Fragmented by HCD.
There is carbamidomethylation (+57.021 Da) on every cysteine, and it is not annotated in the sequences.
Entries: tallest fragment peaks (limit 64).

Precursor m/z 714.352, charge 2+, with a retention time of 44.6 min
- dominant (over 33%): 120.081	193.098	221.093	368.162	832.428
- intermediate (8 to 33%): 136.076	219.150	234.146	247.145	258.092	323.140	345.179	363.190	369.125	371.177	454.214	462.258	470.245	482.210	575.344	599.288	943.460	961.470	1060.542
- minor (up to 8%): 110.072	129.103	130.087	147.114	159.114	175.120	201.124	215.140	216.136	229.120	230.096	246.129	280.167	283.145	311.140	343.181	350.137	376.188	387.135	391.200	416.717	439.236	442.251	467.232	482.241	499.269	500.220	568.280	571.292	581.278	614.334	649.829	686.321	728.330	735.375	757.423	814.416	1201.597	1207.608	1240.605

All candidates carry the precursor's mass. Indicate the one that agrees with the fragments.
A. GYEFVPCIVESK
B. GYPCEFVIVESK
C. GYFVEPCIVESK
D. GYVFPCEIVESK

Candidate C. Count of matched b and y ions: 11 for A, 7 for B, 14 for C and 9 for D.

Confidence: confident
Annotated peaks: 120.081 F immonium, 129.103 y1-H2O, 130.087 y1-NH3, 136.076 Y immonium, 147.114 y1, 193.098 a2, 201.124 int(VE-CO), 216.136 y2-H2O, 219.150 int(FV-CO), 221.093 b2, 229.120 int(VE), 230.096 int(PC-CO), 234.146 y2, 247.145 int(FV), 258.092 int(PC), 283.145 int(YF-CO), 311.140 int(YF), 345.179 y3-H2O, 363.190 y3, 368.162 b3, 369.125 int(EPC-H2O), 371.177 int(PCI), 376.188 int(FVE), 387.135 int(EPC), 416.717 y7²⁺, 439.236 a4, 462.258 y4, 467.232 b4, 470.245 int(PCIV), 500.220 int(EPCI), 575.344 y5, 599.288 int(PCIVE), 686.321 int(PCIVES), 735.375 y6, 814.416 y7-H2O, 832.428 y7, 943.460 y8-H2O, 961.470 y8, 1060.542 y9, 1207.608 y10